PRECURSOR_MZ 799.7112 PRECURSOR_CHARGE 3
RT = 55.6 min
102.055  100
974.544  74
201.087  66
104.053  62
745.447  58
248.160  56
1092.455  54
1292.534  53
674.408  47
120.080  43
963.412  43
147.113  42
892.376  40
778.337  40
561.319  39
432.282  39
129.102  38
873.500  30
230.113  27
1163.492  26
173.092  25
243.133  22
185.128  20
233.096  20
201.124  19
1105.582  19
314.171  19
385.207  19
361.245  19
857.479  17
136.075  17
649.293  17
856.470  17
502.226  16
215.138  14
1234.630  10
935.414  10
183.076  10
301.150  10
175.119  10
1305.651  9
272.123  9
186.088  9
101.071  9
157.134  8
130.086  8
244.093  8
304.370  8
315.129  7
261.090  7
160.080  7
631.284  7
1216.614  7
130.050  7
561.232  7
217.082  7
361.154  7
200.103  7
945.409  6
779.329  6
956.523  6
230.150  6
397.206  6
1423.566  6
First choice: unknown
Precursor neutral mass: 2396.112 Da

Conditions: Taxonomy: Prorocentrum donghaiense. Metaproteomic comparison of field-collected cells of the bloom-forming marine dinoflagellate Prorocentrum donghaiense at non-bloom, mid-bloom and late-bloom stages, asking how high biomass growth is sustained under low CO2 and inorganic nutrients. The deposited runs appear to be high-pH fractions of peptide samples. Sample conditions: material: cells (field phytoplankton); setting: coastal sea, dinoflagellate bloom area; extract: tryptic peptides, high-pH reversed-phase fraction. Digestion was done with trypsin. Measured on Q Exactive HF (HCD).